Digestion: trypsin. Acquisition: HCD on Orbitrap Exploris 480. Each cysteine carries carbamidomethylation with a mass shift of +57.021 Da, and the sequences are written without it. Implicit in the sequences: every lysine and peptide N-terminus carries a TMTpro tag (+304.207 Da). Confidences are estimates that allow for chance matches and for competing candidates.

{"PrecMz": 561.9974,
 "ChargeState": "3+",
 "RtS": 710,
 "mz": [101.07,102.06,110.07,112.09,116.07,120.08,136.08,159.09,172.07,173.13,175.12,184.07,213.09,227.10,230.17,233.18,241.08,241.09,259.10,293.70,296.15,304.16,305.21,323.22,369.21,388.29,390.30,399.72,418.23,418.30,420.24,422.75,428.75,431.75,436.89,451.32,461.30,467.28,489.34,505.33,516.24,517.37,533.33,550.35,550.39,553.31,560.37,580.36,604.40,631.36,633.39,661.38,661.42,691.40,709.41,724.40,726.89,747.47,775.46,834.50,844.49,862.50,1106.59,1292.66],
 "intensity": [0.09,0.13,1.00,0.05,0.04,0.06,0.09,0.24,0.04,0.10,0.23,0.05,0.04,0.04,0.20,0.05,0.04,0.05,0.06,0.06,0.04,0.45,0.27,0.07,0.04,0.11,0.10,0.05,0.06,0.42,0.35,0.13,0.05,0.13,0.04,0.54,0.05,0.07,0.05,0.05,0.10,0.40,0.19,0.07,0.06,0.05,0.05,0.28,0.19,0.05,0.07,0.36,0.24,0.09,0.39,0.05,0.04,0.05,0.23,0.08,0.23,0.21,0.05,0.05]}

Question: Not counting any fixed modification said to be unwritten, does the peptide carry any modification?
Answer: The answer is no.

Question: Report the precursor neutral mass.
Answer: A neutral mass of 1682.970 Da follows from (m/z − 1.00728) × 3.

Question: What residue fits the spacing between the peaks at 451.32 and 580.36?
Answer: That is a gap of 129.04, so it matches glutamate (E) (residue mass 129.04).

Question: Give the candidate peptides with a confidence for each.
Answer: LVSGNSIEEK, secure

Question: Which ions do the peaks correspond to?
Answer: 451.32 is y1, 580.36 is y2, 709.41 is y3, 418.30 is b1, 517.37 is b2, 604.40 is b3, 661.42 is b4, 775.46 is b5, 862.50 is b6, 691.40 is y3-H2O, 844.49 is b6-H2O, 390.30 is a1, 747.47 is a5, 834.50 is a6, 241.09 is int SGN-H2O, 259.10 is int SGN, 102.06 is immonium E, 305.21 is whole tag

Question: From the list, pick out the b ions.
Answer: b1, b2, b3, b4, b5 and b6.

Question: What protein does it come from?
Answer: E1A-binding protein p400 (Ep400, Q8CHI8), residues 1937 to 1946.

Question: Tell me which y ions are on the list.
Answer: y1, y2 and y3.

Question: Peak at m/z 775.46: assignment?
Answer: m/z 775.46 represents b5, namely the first 5 residues (LVSGN), charge 1+.